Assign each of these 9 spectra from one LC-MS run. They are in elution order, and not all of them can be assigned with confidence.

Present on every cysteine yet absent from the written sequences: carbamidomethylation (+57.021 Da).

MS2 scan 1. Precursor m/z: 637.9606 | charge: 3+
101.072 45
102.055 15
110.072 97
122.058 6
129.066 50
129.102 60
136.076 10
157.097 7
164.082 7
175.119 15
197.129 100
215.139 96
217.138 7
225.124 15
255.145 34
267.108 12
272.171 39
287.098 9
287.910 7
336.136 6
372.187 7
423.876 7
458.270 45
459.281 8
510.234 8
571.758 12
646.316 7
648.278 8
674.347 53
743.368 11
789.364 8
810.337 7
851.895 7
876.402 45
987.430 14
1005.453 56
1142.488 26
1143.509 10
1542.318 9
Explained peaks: 101.072 (imm Q), 102.055 (a1), 110.072 (imm H), 175.119 (y1), 197.129 (int VP), 215.139 (a2), 225.124 (b2-18), 255.145 (y2-17), 267.108 (int HE), 272.171 (y2), 287.098 (int N(deam)GN), 458.270 (y4), 510.234 (b9-17^2), 571.758 (y10^2), 674.347 (y6), 789.364 (y7), 876.402 (y8), 987.430 (y9-18), 1005.453 (y9), 1142.488 (y10)
Hits:
1. EIQN(deam)GNLHESDSESVPR [0.80]
2. EIQNGN(deam)LHESDSESVPR [0.10]
3. EIQ(deam)NGNLHESDSESVPR [0.05]
Positional isomers that this scan does not fully resolve.
Protein's organism: Homo sapiens

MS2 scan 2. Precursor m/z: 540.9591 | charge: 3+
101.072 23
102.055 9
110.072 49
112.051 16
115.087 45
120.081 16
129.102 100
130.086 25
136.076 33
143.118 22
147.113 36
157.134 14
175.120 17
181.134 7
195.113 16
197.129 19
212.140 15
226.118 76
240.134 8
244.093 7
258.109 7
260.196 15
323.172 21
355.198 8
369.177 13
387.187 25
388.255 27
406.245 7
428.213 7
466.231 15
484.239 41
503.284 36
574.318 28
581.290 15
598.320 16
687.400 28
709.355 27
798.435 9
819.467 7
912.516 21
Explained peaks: 101.072 (imm Q), 102.055 (imm E), 129.102 (y1-18), 130.086 (y1-17), 147.113 (y1), 240.134 (b2-18), 244.093 (int AN(deam)G), 260.196 (y2), 323.172 (int PPQ), 369.177 (b3-18), 387.187 (b3), 388.255 (y4), 428.213 (int QLAN(deam)), 466.231 (b4-18), 484.239 (b4), 503.284 (y5), 574.318 (y6), 581.290 (b5), 687.400 (y7), 709.355 (b6), 798.435 (y8-17), 912.516 (y9)
Hits:
1. KEEPPQPQLAN(deam)GALK [0.99]
Modifications: deamidation on N11
Mass error: +2.2 ppm
Matched intensity: 58%
Protein's organism: Homo sapiens
Residues the ladder does not order: K1-E3, P7-Q8, G12-A13

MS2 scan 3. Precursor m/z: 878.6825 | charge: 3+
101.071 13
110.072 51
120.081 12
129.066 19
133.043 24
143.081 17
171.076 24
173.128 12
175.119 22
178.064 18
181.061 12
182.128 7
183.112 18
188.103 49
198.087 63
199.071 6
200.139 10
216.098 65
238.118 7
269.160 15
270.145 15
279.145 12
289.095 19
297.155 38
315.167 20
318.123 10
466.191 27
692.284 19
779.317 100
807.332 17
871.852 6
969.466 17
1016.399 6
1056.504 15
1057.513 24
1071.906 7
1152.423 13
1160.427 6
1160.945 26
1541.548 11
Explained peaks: 101.071 (imm Q), 120.081 (imm F), 133.043 (imm C(cam)), 175.119 (y1), 188.103 (a2), 198.087 (b2-18), 199.071 (b2-17), 216.098 (b2), 289.095 (int CQ), 297.155 (b3-18), 315.167 (b3), 318.123 (y2-17), 466.191 (y3), 692.284 (y5), 779.317 (y6), 807.332 (y13^2), 871.852 (y14^2), 1016.399 (y16^2), 1071.906 (y17-17^2), 1152.423 (y9), 1160.427 (y18^2)
Hits:
1. NTVCQCEEGTFREEDSPEMCR [0.99]
Modifications: only the fixed ones
Mass error: +0.2 ppm
Matched intensity: 62%
Protein's organism: Homo sapiens
Residues the ladder does not order: N1-T2, C4-Q5, C6-E7, G9-R12, E13-D15, P17-E18, M19-C20

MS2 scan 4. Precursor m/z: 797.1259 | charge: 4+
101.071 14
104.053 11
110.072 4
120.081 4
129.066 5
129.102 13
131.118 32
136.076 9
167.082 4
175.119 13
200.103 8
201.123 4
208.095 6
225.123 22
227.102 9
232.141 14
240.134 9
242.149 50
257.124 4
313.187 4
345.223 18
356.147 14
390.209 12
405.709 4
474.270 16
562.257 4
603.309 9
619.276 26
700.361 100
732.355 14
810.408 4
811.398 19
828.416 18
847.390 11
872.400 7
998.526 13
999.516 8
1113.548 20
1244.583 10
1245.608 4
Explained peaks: 101.071 (imm Q), 104.053 (imm M), 110.072 (imm H), 129.066 (int GA), 136.076 (imm Y), 175.119 (y1), 200.103 (int AQ), 225.123 (b2-17), 227.102 (int PE), 232.141 (y2), 242.149 (b2), 257.124 (int GAQ), 345.223 (y3), 356.147 (int PEE), 405.709 (y7-18^2), 474.270 (y4), 603.309 (y5), 700.361 (y6), 810.408 (y7-18), 811.398 (y7-17), 828.416 (y7), 998.526 (y9), 1113.548 (y10), 1244.583 (y11)
Hits:
1. IQLGKDNQHQGSYSEGAQMN(deam)GIQPEEIGR [0.85]
2. anything else [0.15]
Modifications: deamidation on N20
Mass error: -3.1 ppm
Matched intensity: 72%
Protein's organism: Homo sapiens
Residues the ladder does not order: I1-Q2, L3-Q18, G21-I22

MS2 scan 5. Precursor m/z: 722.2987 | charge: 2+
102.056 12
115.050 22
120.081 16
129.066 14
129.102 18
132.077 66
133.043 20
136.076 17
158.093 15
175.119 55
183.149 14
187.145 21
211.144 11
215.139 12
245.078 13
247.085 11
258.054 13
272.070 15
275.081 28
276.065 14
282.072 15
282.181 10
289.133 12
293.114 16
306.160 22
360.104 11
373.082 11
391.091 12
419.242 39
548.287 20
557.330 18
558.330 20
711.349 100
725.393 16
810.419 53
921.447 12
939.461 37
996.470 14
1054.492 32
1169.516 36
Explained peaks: 102.056 (imm E), 133.043 (imm C(cam)), 136.076 (imm Y), 158.093 (y1-17), 175.119 (y1), 245.078 (int DE), 247.085 (a2), 258.054 (b2-17), 275.081 (b2), 276.065 (int CD), 289.133 (y2-17), 293.114 (int YE), 306.160 (y2), 360.104 (int DDE), 373.082 (b3-17), 391.091 (int CDD), 419.242 (y3), 548.287 (y4), 711.349 (y5), 810.419 (y6), 921.447 (y7-18), 939.461 (y7), 1054.492 (y8), 1169.516 (y9)
Hits:
1. NCDDEVYELMR [0.99]
Modifications: only the fixed ones
Mass error: +1.5 ppm
Matched intensity: 67%
Protein's organism: Homo sapiens
Residues the ladder does not order: N1-C2

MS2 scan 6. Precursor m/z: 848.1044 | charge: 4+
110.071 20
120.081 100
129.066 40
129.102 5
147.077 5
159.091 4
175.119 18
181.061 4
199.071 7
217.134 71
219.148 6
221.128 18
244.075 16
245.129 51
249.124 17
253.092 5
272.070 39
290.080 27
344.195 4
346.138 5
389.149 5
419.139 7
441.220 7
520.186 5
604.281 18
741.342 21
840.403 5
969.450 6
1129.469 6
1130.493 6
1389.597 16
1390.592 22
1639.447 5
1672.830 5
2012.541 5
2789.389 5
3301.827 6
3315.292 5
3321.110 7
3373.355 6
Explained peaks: 110.071 (imm H), 120.081 (imm F), 175.119 (y1), 217.134 (int PF-28), 221.128 (int FT-28), 245.129 (int PF), 249.124 (int FT), 253.092 (int HD), 272.070 (b2-18), 290.080 (b2), 344.195 (int PFV), 389.149 (int CEV), 419.139 (b3-18), 441.220 (y3), 520.186 (b4-18), 604.281 (y4), 741.342 (y5), 840.403 (y6), 969.450 (y7), 1129.469 (y8), 1389.597 (y10), 1390.592 (y10+i)
Hits:
1. ECFTPFVN(deam)GSFFEHDGQPYCEVHYHER [0.80]
2. ECFTPFVNGSFFEHDGQ(deam)PYCEVHYHER [0.05]
Positional isomers that this scan does not fully resolve.
Protein's organism: Homo sapiens

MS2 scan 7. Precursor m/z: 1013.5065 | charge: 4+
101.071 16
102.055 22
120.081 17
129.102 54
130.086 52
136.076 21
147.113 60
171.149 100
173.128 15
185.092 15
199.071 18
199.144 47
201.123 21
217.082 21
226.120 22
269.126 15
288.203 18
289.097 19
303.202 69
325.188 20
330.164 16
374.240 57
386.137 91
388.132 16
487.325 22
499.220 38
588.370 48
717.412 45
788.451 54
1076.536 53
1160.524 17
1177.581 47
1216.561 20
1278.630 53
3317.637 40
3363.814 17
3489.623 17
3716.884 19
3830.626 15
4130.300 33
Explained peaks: 101.071 (imm Q), 102.055 (imm E), 120.081 (imm F), 129.102 (y1-18), 130.086 (y1-17), 147.113 (y1), 171.149 (a2), 173.128 (int VT-28), 199.071 (int ES-18), 199.144 (b2), 201.123 (int VT), 217.082 (int ES), 226.120 (int PQ), 289.097 (int CQ), 303.202 (y3), 325.188 (int PQV), 330.164 (int VTE), 374.240 (y4), 487.325 (y5), 588.370 (y6), 717.412 (y7), 788.451 (y8), 1076.536 (y10), 1177.581 (y11), 1278.630 (y12)
Hits:
1. VVGQTTPESFEKAPQVTESIESSELVTTCQAETLAGVK [0.90]
Modifications: only the fixed ones
Mass error: -0.5 ppm
Matched intensity: 71%
Protein's organism: Homo sapiens
Residues the ladder does not order: G3-V26, C29-Q30, G36-V37

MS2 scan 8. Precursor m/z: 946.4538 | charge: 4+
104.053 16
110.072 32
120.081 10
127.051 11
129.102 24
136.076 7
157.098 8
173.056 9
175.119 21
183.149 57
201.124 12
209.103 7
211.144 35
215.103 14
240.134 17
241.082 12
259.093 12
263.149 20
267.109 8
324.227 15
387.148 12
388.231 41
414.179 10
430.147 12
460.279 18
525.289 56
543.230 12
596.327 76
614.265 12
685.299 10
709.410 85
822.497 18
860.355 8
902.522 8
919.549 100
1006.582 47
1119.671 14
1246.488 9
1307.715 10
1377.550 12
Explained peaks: 104.053 (imm M), 110.072 (imm H), 120.081 (imm F), 129.102 (int GV-28), 157.098 (int GV), 173.056 (b2), 175.119 (y1), 183.149 (int PI-28), 201.124 (int LS), 209.103 (int AH), 211.144 (int PI), 215.103 (int DV), 241.082 (int EE-18), 259.093 (int EE), 263.149 (y5^2), 267.109 (int EH), 324.227 (int PIL), 387.148 (b4), 388.231 (y4), 414.179 (int EHF), 460.279 (y9^2), 525.289 (y5), 596.327 (y6), 709.410 (y7), 822.497 (y8), 902.522 (y9-17), 919.549 (y9), 1006.582 (y10), 1119.671 (y11), 1307.715 (y13), 1377.550 (b12)
Hits:
1. GDVDMSEVEHFMPILMEKEEEGMLSPILAHGGVR [0.90]
Modifications: none
Mass error: +1.0 ppm
Matched intensity: 89%
Protein's organism: Homo sapiens
Residues the ladder does not order: G1-D2, V3-D4, M5-M12, P13-E21, G22-M23, G31-V33

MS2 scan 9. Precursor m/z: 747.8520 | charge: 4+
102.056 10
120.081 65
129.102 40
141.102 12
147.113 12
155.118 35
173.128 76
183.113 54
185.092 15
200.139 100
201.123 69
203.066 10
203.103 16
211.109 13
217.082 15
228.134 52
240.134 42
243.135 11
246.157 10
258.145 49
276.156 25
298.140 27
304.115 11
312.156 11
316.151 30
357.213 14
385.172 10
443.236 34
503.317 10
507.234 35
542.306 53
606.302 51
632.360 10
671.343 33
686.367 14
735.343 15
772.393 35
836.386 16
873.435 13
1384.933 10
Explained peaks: 102.056 (imm E), 120.081 (imm F), 200.139 (a2), 211.109 (b2-17), 228.134 (b2), 246.157 (y2), 298.140 (int LDS-18), 316.151 (int LDS), 443.236 (y4-64), 507.234 (y4), 542.306 (y5-64), 606.302 (y5), 671.343 (y6-64), 735.343 (y6), 772.393 (y7-64), 836.386 (y7)
Hits:
1. NLDSLEEDLDFLRDQFTTTEVNM(ox)AR [0.90]
Modifications: oxidation on M23
Mass error: -1.0 ppm
Matched intensity: 50%
Protein's organism: Homo sapiens
Residues the ladder does not order: N1-L2, D3-T18, N22-M23, A24-R25
Likely interfering peptide: ISGLVTDVISLTDSVQELENKIEKVEK (4+, m/z 747.41): 147.113 (y1), 201.123 (b2), 258.145 (b3), 276.156 (y2), 503.317 (y4), 632.360 (y5), 686.367 (b7)

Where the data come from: The sample derives from Homo sapiens. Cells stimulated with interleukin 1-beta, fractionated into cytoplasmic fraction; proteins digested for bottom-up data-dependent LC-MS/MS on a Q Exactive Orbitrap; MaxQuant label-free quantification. Sample details: strain: HUVEC (primary human umbilical vein endothelial cells); material: endothelial cells; treatment: interleukin 1-beta; extract: cytoplasmic fraction; method: Q Exactive, data-dependent acquisition, label-free. Digested with trypsin. Fragmentation type: HCD.